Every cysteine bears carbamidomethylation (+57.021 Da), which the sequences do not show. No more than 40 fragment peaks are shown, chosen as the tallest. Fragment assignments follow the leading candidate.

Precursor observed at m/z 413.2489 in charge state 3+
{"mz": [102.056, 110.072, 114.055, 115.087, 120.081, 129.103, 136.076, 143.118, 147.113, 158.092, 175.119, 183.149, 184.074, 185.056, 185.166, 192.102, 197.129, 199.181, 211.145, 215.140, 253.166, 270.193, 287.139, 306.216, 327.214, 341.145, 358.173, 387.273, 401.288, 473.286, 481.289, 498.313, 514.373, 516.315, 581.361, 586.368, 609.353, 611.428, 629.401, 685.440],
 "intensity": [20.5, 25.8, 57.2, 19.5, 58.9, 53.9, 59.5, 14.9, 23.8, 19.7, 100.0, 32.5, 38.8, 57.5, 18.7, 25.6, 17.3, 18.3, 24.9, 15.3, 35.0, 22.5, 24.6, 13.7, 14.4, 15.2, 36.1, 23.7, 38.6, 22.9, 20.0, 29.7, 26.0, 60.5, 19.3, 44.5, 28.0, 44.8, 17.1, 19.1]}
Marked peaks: 114.055 [b2-NH3^2] | 158.092 [y1-NH3] | 175.119 [y1] | 270.193 [y2-H2O] | 306.216 [y5^2] | 341.145 [b3-NH3] | 358.173 [b3] | 401.288 [y3] | 514.373 [y4] | 611.428 [y5]
Top hit: KDNPATPILIR
P(correct): 95%
Alternatives: none
Intensity explained: 30% | Cleavages seen: 5 of 10 | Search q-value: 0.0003 | Organism: Neurospora crassa | Residues the ladder does not order: K1-N3, P4-T6

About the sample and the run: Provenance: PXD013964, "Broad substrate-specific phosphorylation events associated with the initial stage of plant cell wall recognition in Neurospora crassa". Sample species: Neurospora crassa. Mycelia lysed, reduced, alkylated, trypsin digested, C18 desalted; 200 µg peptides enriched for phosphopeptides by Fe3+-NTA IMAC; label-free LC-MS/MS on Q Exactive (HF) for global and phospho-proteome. Sample details: strain: FGSC 2489; genotype: wild type; medium: Vogel's salts, pre-grown on 2% sucrose; treatment: D-galacturonic acid + L-rhamnose; dose: 1 mM each; time: 2 minute. Proteins were subjected to digestion with trypsin.